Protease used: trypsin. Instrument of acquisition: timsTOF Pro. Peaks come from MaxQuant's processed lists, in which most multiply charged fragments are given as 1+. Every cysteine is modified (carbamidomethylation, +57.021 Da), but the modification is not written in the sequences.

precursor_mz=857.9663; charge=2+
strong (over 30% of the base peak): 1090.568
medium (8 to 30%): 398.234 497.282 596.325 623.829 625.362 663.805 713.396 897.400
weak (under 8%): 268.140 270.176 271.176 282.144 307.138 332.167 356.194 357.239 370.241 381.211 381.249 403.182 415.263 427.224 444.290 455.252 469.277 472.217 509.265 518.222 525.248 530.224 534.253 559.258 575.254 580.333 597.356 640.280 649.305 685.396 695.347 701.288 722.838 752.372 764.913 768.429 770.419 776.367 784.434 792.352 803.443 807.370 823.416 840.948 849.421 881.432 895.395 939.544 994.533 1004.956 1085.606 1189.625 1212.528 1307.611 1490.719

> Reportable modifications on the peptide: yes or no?
Negative.

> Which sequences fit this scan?
  GIVGAQVPLGAGVAFACK [secure]

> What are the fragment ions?
270.176 b3 | 307.138 y2 | 370.241 a5 | 398.234 b5 | 509.265 b6-NH3 | 525.248 y4 | 625.362 b7 | 695.347 y6 | 752.372 y7 | 823.416 y8 | 1090.568 y11 | 1189.625 y12

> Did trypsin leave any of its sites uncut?
There are none.

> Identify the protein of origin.
Pyruvate dehydrogenase E1 component subunit alpha, testis-specific form, mitochondrial (Pdha2, P35487), residues 166 to 183.

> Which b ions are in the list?
b3, b5 and b7.

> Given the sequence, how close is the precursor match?
Error -3.2 ppm vs. calculated m/z 857.9691.